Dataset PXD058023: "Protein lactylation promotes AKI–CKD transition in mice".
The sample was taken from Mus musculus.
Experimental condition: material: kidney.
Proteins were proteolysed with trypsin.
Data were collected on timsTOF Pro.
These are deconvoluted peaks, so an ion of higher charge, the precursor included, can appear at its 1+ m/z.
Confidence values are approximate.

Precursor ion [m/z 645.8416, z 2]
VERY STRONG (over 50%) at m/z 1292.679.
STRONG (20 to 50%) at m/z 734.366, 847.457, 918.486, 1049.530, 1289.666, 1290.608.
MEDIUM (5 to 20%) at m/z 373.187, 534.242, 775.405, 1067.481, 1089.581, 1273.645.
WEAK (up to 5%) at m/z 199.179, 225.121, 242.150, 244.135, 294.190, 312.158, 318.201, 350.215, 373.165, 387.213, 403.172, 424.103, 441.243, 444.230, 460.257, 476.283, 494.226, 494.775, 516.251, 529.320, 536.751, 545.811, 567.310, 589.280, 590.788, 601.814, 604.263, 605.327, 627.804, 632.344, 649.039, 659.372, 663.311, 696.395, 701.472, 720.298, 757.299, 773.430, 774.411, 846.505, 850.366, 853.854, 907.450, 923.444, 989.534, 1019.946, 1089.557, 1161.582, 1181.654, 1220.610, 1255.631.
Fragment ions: 476.283 y3+; 605.327 y4+; 734.366 y5+; 847.457 y6+; 918.486 y7+; 1049.530 y8+; 242.150 b2+; 373.187 b3+; 444.230 b4+; 225.121 b2-NH3+
Possible peptides:
* LQMAIEESK(hib)R, very likely, 90%
PTMs: hydroxyisobutyrylation on K9; Formula: C54H95N15O19S; Theoretical neutral mass: 1289.6649 Da; Share of listed intensity explained: 28%; From protein: Epsin-1 (Epn1, Q80VP1); Protein's organism: Mus musculus; Precursor neutral mass: 1289.669 Da; Residues whose order the peaks leave open: L1-Q2, S8-R10